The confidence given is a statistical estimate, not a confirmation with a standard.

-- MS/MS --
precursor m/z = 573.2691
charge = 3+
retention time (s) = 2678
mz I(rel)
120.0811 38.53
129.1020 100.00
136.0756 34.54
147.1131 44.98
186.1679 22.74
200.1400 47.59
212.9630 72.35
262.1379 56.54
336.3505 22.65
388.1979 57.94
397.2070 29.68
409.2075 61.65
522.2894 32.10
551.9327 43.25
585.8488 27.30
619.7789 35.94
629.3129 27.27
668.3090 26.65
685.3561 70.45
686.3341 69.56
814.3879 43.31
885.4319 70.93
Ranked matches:
- KMGAPGSGM(ox)AEYLFDK 0.99
Calculated monoisotopic mass: 1716.7851 Da
Intensity explained: 75%
Bond coverage: 10 of 15
Order taken from the database: K1-A4, P5-S7
Matched peaks: {"imm(F)": 120.0811, "y1-18": 129.1020, "imm(Y)": 136.0756, "y1": 147.1131, "y2": 262.1379, "b4": 388.1979, "y3": 409.2075, "y4": 522.2894, "p-64^3+": 551.9327, "b7": 629.3129, "b8-18": 668.3090, "y5": 685.3561, "b8": 686.3341, "y6": 814.3879, "y7": 885.4319}

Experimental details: The sample derives from Bos taurus. Conditions of this sample: strain: German Holstein; material: kidney cortex and medulla; medium: total mixed ration, 15% crude protein. Enzyme used for proteolysis: trypsin. Analysis was carried out on Q Exactive HF.